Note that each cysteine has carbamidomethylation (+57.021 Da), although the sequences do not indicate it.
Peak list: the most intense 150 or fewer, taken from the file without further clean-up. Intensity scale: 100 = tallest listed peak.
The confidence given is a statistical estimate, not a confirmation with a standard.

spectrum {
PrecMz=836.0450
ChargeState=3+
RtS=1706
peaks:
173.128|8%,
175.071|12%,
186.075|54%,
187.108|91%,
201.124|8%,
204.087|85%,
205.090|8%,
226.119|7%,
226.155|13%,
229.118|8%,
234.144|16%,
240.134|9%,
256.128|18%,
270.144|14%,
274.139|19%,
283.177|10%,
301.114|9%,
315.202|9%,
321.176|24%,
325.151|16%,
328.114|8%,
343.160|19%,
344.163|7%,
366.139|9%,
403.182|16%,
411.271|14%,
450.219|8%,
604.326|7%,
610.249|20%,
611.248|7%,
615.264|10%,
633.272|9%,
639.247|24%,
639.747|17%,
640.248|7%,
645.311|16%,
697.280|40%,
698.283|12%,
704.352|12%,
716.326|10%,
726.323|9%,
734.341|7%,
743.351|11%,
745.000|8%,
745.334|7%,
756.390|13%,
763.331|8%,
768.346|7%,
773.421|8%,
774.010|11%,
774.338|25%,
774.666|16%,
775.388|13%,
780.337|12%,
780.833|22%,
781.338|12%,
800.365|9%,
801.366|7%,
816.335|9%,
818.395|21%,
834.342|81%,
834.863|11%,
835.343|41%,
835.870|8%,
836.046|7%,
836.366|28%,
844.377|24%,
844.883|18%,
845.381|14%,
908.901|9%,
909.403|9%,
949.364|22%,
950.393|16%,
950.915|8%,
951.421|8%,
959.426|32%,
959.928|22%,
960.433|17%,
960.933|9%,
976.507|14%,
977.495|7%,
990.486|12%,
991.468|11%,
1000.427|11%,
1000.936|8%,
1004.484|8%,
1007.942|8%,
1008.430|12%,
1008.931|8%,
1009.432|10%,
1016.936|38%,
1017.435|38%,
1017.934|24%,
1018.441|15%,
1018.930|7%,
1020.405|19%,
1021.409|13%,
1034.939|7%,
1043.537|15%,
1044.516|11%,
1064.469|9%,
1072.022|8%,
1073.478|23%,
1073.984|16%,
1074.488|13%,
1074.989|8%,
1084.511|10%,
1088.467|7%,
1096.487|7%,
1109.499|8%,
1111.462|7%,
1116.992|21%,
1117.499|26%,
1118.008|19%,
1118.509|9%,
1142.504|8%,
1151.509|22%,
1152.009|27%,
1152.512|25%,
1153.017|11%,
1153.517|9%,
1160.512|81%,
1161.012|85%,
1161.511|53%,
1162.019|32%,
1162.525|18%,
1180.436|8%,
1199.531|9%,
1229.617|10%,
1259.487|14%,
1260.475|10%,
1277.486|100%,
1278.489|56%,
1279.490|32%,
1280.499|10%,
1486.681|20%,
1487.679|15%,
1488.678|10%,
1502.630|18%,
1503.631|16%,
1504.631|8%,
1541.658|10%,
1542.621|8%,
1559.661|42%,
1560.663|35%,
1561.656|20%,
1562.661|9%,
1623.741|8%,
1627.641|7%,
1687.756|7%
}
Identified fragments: y2 +SK (234.144), y3 +S (321.176), y4 +E (450.219), y5 +C (610.249), y6 +S (697.280), y7 +H (834.342), y8 +D (949.364), y9 +A (1020.405), y10 +C (1180.436), y11 +P (1277.486), y11^2 (639.247), y13 +PK (1502.630), y14 +G (1559.661), y14^2 (780.337), y15 +K (1687.756), y15^2 (844.377), y16^2 +E (908.901), y17^2 +T (959.426), y18^2 +D (1016.936), y19^2 +L (1073.478), y20^2 +S (1116.992), y20^3 (745.000), y21^2 +S (1160.512), y21^3 (774.010), b2 +SV (187.108), b3 +S (274.139), b10 (1004.484), y7-18 (816.335), y11-18 (1259.487), y14-18 (1541.658), y14-17 (1542.621), y17-17^2 (950.915), y18-18^2 (1007.942), y18-17^2 (1008.430), y19-18^2 (1064.469), y21-18^2 (1151.509), b3-18 (256.128), b4-18 (343.160), b11-17 (1084.511), parent^3 (836.046), int. SL-28 (173.128), int. SS (175.071), int. SL (201.124), int. PK (226.155), int. LD (229.118), int. KGP (283.177), int. SSLD (403.182), int. KGPK (411.271), b4-18 isotope (344.163), y5 isotope (611.248), y11^2 isotope (639.747), y11^2 2nd isotope (640.248), y6 isotope (698.283), y20^3 isotope (745.334), y21^3 isotope (774.338), y21^3 2nd isotope (774.666), y14^2 isotope (780.833), y14^2 2nd isotope (781.338), y7 isotope (835.343), y15^2 isotope (844.883), y15^2 2nd isotope (845.381), y16^2 isotope (909.403), y17-17^2 isotope (951.421), y17^2 isotope (959.928), y17^2 2nd isotope (960.433), y17^2 3rd isotope (960.933), y18-17^2 isotope (1008.931), y18-17^2 2nd isotope (1009.432), y18^2 isotope (1017.435), y18^2 2nd isotope (1017.934), y18^2 3rd isotope (1018.441), y9 isotope (1021.409), y19^2 isotope (1073.984), y19^2 2nd isotope (1074.488), y19^2 3rd isotope (1074.989), y20^2 isotope (1117.499), y20^2 2nd isotope (1118.008), y20^2 3rd isotope (1118.509), y21-18^2 isotope (1152.009), y21-18^2 2nd isotope (1152.512), y21-18^2 3rd isotope (1153.017), y21^2 isotope (1161.012), y21^2 2nd isotope (1161.511), y21^2 3rd isotope (1162.019), y11 isotope (1278.489), y11 2nd isotope (1279.490), y11 3rd isotope (1280.499), y13 isotope (1503.631), y13 2nd isotope (1504.631), y14 isotope (1560.663), y14 2nd isotope (1561.656), y14 3rd isotope (1562.661)
Suggested sequence: SVSSLDTEKGPKPCADHSCESSK, 99%
Modifications: only the fixed ones
Calculated mass: 2505.1112 Da
Mass error: +0.8 ppm
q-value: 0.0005
Taxon: Ovis aries
Observed mass: 2505.113 Da
Cleavage: one end was not made by the enzyme
Order taken from the database: S1-V2, P11-K12, S22-K23

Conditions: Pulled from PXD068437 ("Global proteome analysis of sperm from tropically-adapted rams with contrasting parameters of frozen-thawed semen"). Taxon: Ovis aries. Sample details: strain: hair sheep. Protein cleavage by trypsin. Acquired on Q Exactive Plus.